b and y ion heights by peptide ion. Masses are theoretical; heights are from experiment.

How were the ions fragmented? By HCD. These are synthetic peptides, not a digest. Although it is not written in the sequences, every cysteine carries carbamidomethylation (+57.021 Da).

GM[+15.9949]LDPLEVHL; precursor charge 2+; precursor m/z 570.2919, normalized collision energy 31
132.10 16 [y1]
205.06 823 [b2]
269.16 559 [y2]
318.15 123 [b3]
354.21 178 [y6++]
368.23 162 [y3]
433.18 95 [b4]
497.27 113 [y4]
610.36 55 [y5]
707.41 999 [y6]
822.44 300 [y7]
935.52 324 [y8]

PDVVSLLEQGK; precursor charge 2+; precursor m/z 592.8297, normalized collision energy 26
147.11 304 [y1]
204.13 189 [y2]
213.09 826 [b2]
312.16 992 [b3]
332.19 147 [y3]
344.21 63 [y6++]
411.22 392 [b4]
461.24 210 [y4]
498.26 169 [b5]
544.30 101 [y10++]
574.32 455 [y5]
611.34 67 [b6]
687.40 164 [y6]
774.44 999 [y7]
873.50 475 [y8]
972.57 279 [y9]
1087.60 256 [y10]

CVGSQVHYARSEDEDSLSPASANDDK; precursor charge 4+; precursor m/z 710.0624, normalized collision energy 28
147.11 28 [y1]
260.11 117 [b2]
262.14 112 [y2]
317.13 18 [b3]
325.14 17 [y6++]
360.66 10 [y7++]
377.17 16 [y3]
384.68 6 [b7++]
404.16 10 [b4]
409.19 999 [y8++]
452.70 271 [y9++]
491.21 48 [y4]
509.25 11 [y10++]
532.22 19 [b5]
562.25 70 [y5]
578.58 51 [b15+++]
607.59 181 [b16+++]
631.29 34 [b6]
636.28 37 [y18+++]
645.28 12 [b17+++]
649.28 322 [y6]
674.29 139 [b18+++]
687.81 24 [b12++]
720.32 227 [y7]
736.32 19 [y20+++]
745.33 53 [b13++]
768.35 28 [b7]
769.34 19 [y21+++]
809.85 40 [b14++]
817.37 899 [y8]
859.37 30 [b24+++]
860.05 177 [y24+++]
867.36 164 [b15++]
893.07 21 [y25+++]
904.40 262 [y9]
910.88 590 [b16++]
931.41 14 [b8]
953.92 78 [y18++]
967.42 223 [b17++]
1002.45 190 [b9]
1010.94 216 [b18++]
1017.48 13 [y10]
1035.45 19 [y19++]

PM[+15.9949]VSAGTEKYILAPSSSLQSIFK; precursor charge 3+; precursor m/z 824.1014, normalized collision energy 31
147.11 89 [y1]
245.10 410 [b2]
294.18 116 [y2]
344.16 175 [b3]
407.27 34 [y3]
431.20 84 [b4]
459.22 29 [b9++]
494.30 70 [y4]
502.23 67 [b5]
540.76 401 [b10++]
547.30 289 [y10++]
597.30 186 [b11++]
622.36 86 [y5]
653.84 63 [b12++]
660.30 60 [b7]
689.36 73 [b13++]
735.44 41 [y6]
789.34 117 [b8]
822.47 67 [y7]
824.92 420 [b16++]
909.50 107 [y8]
917.44 82 [b9]
996.54 129 [y9]
1032.52 72 [b20++]
1080.50 55 [b10]
1093.59 999 [y10]
1113.60 140 [y21++]
1164.63 343 [y11]
1193.59 75 [b11]
1277.71 223 [y12]
1377.71 66 [b13]
1390.79 68 [y13]

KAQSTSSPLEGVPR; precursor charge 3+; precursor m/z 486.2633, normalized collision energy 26
136.59 5 [y2++]
175.12 29 [y1]
200.14 4 [b2]
258.64 4 [b5++]
272.17 177 [y2]
279.16 4 [y5++]
328.20 25 [b3]
335.70 3 [y6++]
345.67 12 [b7++]
371.24 48 [y3]
384.22 556 [y7++]
394.20 146 [b8++]
415.23 19 [b4]
427.74 37 [y8++]
428.26 808 [y4]
450.74 19 [b9++]
515.26 25 [b10++]
516.28 33 [b5]
543.77 15 [b11++]
557.30 999 [y5]
593.31 4 [b12++]
603.31 53 [b6]
670.39 249 [y6]
690.34 670 [b7]
767.44 152 [y7]
787.39 6 [b8]
854.47 19 [y8]
900.48 189 [b9]
1086.54 15 [b11]